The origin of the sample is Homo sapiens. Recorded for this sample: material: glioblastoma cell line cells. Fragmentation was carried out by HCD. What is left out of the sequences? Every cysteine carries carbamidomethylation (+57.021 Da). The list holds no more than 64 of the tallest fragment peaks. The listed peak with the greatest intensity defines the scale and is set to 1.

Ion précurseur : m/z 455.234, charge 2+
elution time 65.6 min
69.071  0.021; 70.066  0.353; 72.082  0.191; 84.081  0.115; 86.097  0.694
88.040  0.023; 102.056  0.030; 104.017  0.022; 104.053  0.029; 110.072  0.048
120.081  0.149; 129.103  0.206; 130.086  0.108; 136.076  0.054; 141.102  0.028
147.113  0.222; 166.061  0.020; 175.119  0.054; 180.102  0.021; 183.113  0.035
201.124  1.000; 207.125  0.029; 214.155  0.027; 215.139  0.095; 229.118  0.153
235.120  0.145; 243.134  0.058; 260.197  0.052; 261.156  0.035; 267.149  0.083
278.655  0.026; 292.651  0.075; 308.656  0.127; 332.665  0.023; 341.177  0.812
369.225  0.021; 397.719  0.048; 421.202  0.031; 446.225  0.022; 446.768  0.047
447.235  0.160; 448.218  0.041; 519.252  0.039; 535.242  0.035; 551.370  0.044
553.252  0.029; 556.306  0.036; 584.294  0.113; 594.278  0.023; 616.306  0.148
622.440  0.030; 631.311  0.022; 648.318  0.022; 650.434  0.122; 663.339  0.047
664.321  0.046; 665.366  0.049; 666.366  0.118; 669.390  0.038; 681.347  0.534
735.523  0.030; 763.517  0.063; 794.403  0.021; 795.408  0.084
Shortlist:
* DLPHWNK - very strong
Calculated mass: 908.4505 Da
Share of listed intensity explained: 69%
Backbone bonds with an ion: 6 of 6
Protein's organism: Homo sapiens
Measured neutral mass: 908.453 Da
Ion assignments:
y1 147.113
y2 261.156
y3 447.235
y4 584.294
y4^2 292.651
y5 681.347
y5^2 341.177
y6^2 397.719
b2 229.118
y1-H2O 129.103
y1-NH3 130.086
y5-NH3 664.321
y5-NH3^2 332.665
a1 88.040
a2 201.124
precursor-H2O^2 446.225
int(PH-CO) 207.125
int(PH) 235.120
int(PHWN) 535.242
imm. P 70.066
imm. K-NH3 84.081
imm. L/I 86.097
imm. H 110.072